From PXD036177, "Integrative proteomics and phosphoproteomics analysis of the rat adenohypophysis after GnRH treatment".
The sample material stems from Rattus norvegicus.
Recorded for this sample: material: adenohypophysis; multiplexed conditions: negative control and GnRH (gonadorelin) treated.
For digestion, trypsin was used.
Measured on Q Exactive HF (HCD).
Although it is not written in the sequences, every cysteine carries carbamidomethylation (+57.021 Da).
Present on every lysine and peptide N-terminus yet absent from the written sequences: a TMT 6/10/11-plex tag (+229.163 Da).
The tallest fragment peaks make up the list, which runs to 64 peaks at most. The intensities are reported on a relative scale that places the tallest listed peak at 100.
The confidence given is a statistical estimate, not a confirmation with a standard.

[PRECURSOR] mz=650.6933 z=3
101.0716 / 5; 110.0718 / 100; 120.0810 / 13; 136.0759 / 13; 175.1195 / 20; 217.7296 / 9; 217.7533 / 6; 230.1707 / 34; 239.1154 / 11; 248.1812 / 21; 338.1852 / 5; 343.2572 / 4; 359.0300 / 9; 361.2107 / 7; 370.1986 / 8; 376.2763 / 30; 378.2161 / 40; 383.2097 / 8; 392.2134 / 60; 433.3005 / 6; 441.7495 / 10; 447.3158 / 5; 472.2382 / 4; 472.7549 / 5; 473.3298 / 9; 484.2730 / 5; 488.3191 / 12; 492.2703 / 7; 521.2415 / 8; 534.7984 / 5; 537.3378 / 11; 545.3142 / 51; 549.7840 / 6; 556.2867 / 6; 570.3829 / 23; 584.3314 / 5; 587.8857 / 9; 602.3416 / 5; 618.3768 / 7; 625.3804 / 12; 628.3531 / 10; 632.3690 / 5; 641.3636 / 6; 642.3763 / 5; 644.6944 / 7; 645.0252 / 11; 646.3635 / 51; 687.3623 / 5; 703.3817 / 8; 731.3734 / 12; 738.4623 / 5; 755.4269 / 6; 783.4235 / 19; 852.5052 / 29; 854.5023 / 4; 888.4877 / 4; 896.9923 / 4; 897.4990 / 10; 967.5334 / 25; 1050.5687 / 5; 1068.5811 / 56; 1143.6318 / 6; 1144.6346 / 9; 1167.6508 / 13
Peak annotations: 110.0718 Imm-H | 175.1195 y1 | 230.1707 whole tag | 239.1154 int TH | 338.1852 int THV | 383.2097 b5-H2O 2+ | 392.2134 b5 2+ | 441.7495 b6 2+ | 484.2730 y8 2+ | 488.3191 y4 | 492.2703 b7 2+ | 534.7984 y9 2+ | 545.3142 b3 | 549.7840 b8 2+ | 584.3314 y10 2+ | 625.3804 y5 | 628.3531 b4-H2O | 644.6944 parent-H2O 3+ | 645.0252 parent-NH3 3+ | 646.3635 b4 | 703.3817 y12 2+ | 738.4623 y6 | 755.4269 a5 | 783.4235 b5 | 852.5052 y7 | 888.4877 b14 2+ | 967.5334 y8 | 1050.5687 y9-H2O | 1068.5811 y9 | 1167.6508 y10
Best hit: SLDTHVTN[Deamidated]NLHSIIR
Match probability: 0.98
Modified residues: deamidation on N8; Molecular formula: C81[13C]4H141N24[15N]O27; Theoretical neutral mass: 1949.0533 Da; Error: +2.4 ppm; Protein's organism: Rattus norvegicus; Observed mass: 1949.058 Da; Stretches of unproven order: S1-D3, S12-I14